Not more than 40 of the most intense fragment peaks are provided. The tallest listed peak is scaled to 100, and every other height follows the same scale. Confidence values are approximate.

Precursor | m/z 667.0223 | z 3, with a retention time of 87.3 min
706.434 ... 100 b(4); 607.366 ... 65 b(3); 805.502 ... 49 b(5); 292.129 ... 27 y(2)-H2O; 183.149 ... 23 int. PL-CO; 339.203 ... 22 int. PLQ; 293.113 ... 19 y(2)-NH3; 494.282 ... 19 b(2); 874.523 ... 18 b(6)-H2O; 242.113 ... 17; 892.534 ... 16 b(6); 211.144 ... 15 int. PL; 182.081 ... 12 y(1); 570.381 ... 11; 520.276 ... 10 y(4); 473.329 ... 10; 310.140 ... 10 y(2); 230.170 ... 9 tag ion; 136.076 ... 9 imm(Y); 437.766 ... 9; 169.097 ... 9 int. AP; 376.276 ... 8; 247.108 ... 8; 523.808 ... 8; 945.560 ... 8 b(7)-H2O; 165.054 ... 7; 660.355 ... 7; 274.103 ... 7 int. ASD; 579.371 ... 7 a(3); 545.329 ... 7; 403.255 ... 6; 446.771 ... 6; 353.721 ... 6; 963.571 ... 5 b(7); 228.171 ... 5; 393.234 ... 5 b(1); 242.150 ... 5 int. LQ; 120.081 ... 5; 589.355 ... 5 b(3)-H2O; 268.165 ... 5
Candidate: (+229.16)-YTIVVSATASDAAPLQY
Est. probability: 0.99
Other contenders: -
Calculated mass: 1998.0513 Da; Error: -3.1 ppm; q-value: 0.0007; Observed mass: 1998.045 Da; Termini: one end was not made by the enzyme; Order not shown by the fragments: T8-A13, P14-L15

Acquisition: Species in the dataset: Homo sapiens and Mus musculus. Proteolysis was carried out with trypsin. Setup: LTQ Orbitrap, HCD.